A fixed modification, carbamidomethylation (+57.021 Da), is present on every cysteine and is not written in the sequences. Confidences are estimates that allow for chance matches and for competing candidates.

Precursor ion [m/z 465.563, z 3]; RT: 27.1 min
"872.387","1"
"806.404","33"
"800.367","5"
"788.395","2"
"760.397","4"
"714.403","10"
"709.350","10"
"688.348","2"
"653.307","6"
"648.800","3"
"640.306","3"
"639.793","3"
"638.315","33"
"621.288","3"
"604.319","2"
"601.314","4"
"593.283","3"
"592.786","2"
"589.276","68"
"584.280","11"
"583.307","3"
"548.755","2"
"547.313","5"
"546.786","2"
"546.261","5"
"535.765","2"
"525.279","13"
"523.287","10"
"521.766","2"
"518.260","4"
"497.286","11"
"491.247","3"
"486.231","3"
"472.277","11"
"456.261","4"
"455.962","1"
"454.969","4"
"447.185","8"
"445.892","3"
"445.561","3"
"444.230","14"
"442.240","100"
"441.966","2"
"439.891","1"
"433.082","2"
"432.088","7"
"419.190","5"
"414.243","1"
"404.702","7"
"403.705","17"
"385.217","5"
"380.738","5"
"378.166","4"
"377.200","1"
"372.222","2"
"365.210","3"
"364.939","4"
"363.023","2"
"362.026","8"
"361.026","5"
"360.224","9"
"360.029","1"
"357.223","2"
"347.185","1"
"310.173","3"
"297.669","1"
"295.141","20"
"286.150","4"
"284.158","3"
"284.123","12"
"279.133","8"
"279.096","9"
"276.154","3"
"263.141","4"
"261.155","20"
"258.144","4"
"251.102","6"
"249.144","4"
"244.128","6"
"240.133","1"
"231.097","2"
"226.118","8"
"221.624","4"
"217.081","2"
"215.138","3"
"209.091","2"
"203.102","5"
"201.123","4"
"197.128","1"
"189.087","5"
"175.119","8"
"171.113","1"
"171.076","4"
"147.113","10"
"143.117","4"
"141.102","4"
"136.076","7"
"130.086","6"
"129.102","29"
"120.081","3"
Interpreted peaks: y1 +K 147.11, y2 +N 261.16, y3 +V 360.22, y4 +Y 523.29, y5 +D 638.32, y6 +A 709.35, y7 +P 806.40, y7++ 403.71, b2 +RE 286.15, b3 +V 385.22, b4 +G 442.24, b4++ 221.62, b5 +M[+15.9949] 589.28, b5++ 295.14, b8 +PAD 872.39, y1-H2O 129.10, y1-NH3 130.09, y2-NH3 244.13, y5-NH3 621.29, y7-H2O 788.40, y10-H2O++ 546.26, b5-CH4SO 525.28, a3 357.22, a4 414.24, p-CH4SO+++ 444.23, DY-CO internal 251.10, YV internal 263.14, DY internal 279.10, PAD internal 284.12, DYV internal 378.17, PADY internal 447.19, immonium Y 136.08
Top candidate: REVGM[+15.9949]PADYVNK
Estimated probability: 0.99
Formula: C59H95N17O20S | Monoisotopic mass: 1393.6660 Da | Intensity explained: 64% | Bonds covered: 10 of 11 | Source protein: Cullin-5 (CUL5, Q93034) | Residues: 481-492 | Measured neutral mass: 1393.667 Da | Order taken from the database: R1-E2

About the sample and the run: Sample: Homo sapiens. Fragmentation by HCD.